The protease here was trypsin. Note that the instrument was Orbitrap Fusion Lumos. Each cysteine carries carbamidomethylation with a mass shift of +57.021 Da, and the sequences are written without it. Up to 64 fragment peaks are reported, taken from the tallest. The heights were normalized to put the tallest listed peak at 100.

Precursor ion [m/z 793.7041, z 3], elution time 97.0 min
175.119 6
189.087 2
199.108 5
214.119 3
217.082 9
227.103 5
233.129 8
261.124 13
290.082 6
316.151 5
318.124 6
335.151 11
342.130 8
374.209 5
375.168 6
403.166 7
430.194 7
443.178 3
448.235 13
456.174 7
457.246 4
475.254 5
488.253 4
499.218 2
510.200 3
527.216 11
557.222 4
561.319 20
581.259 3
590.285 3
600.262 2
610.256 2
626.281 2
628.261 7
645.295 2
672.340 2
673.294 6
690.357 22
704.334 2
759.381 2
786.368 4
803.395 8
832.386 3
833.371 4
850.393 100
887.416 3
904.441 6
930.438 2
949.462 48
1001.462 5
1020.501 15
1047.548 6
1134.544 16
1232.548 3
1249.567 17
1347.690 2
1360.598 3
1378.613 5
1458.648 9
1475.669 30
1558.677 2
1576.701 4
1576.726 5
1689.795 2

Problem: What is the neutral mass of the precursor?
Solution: 2378.090 Da. Working: subtract the proton mass 1.00728 from the m/z, then multiply by 3.

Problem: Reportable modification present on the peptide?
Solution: No.

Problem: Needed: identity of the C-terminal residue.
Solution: R (arginine).

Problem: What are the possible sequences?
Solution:
1. TDVNPYITPEDNAVCELICR, almost certain

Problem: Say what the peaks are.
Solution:
175.119	y1
189.087	a2
199.108	int. TP
214.119	int. VN
217.082	b2
227.103	int. PE
233.129	int. PY-CO
261.124	int. PY
290.082	int. CE
316.151	b3
318.124	y2-NH3
335.151	y2
342.130	int. PED
374.209	int. PYI
375.168	int. NPY
403.166	int. CEL
430.194	b4
443.178	int. TPED
448.235	y3
456.174	int. PEDN
475.254	int. PYIT
488.253	int. NPYI
561.319	y4
626.281	int. PEDNAV
690.357	y5
786.368	b7-NH3
803.395	b7
832.386	y6-H2O
833.371	y6-NH3
850.393	y6
887.416	b8-NH3
904.441	b8
949.462	y7
1020.501	y8
1134.544	y9
1232.548	y10-NH3
1249.567	y10
1360.598	y11-H2O
1378.613	y11
1458.648	y12-NH3
1475.669	y12
1576.701	y13
1689.795	y14

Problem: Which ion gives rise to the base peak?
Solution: The ion y6 accounts for m/z 850.393: the last 6 residues (CELICR), charge 1+.

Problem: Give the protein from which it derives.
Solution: Outer dense fiber protein 3 (g.15499, A0A1B6GHM7, Cuerna arida), residues 110 to 129.